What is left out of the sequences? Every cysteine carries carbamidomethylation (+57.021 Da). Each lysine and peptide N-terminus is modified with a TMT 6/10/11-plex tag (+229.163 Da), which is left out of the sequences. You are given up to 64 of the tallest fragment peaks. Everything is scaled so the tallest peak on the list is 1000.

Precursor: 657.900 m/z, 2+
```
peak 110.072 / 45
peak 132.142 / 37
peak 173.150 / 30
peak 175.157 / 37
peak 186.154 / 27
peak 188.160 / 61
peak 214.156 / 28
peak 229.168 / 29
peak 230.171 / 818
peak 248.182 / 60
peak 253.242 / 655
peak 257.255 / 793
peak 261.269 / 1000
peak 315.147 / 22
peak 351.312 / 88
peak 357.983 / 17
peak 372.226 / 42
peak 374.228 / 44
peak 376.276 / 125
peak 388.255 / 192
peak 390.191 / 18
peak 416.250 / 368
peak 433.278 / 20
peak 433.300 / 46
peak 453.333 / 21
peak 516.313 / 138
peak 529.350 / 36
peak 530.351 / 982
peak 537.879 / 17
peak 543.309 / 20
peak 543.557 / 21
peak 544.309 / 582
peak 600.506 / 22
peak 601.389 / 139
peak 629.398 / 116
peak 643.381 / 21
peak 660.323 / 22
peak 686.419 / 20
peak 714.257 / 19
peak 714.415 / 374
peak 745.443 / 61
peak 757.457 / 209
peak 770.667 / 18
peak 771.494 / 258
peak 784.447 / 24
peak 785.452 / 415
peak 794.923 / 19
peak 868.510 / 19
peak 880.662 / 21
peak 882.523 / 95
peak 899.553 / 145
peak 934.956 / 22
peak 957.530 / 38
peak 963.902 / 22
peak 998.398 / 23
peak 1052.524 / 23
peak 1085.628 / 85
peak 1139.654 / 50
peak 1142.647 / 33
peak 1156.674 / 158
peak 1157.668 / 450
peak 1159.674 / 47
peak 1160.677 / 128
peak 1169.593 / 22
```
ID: WQIGAPGK
P(correct): 99%
Runners-up: none
Molecular formula: C56[13C]8H101N13[15N]2O14
Monoisotopic mass: 1313.7862 Da
Bond coverage: 6 of 7
Species: Mytilus galloprovincialis
Residues whose order the peaks leave open: I3-G4
Fragment matches: 530.35 y3 | 230.17 tag ion | 544.31 b2 | 785.45 b5 | 714.42 b4 | 416.25 b1 | 771.49 y6 | 757.46 a5 | 388.26 a1 | 899.55 y7 | 601.39 y4 | 516.31 a2 | 376.28 y1 | 629.40 a3 | 882.52 y7-NH3 | 433.30 y2 | 686.42 a4

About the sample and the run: Source species: Mytilus galloprovincialis. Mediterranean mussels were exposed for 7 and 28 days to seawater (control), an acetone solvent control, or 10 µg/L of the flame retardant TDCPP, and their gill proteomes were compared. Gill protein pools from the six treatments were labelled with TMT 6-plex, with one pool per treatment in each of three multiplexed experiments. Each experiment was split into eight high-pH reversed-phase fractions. Recorded for this sample: run type: fraction series; material: gills; mixed conditions: control, solvent control (acetone) and TDCPP 10 µg/L at 7 and 28 days; extract: high pH reversed-phase peptide fraction; fraction: fraction 8. Cleaved with trypsin. MS/MS acquired on LTQ Orbitrap Elite.